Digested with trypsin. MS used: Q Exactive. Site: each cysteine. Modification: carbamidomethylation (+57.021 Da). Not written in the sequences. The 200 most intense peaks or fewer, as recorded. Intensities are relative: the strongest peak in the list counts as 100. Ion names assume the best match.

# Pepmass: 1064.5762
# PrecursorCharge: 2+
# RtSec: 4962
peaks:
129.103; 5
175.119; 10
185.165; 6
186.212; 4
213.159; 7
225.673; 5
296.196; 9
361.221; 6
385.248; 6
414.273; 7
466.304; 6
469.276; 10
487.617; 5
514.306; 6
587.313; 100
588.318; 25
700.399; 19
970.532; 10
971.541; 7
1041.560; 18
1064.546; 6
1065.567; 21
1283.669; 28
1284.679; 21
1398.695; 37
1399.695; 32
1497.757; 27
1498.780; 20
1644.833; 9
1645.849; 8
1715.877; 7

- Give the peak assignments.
  175.119: y1 +R; 361.221: y3 +SV; 587.313: y5 +PE; 700.399: y6 +I; 970.532: y9 +GNV; 1041.560: y10 +A; 1283.669: y13 +GGQ; 1398.695: y14 +D; 1497.757: y15 +V; 1644.833: y16 +F; 1715.877: y17 +A; 213.159: b2 +VL; 296.196: b3-H2O; 466.304: b5-H2O; 185.165: a2; 588.318: y5 isotope; 971.541: y9 isotope; 1284.679: y13 isotope; 1399.695: y14 isotope; 1645.849: y16 isotope

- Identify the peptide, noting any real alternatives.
  VLTVAFVDGGQAGNVIPESVR
Chance of being right: 99%

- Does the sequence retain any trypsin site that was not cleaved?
  The peptide contains none.

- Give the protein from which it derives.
  Peptidase M20 dimerisation domain-containing protein (LOC101264129, A0A3Q7GU95), residues 272 to 292.

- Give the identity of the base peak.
  The signal at m/z 587.313 corresponds to y5, namely the last 5 residues (PESVR), charge 1+.

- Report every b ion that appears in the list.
  b2.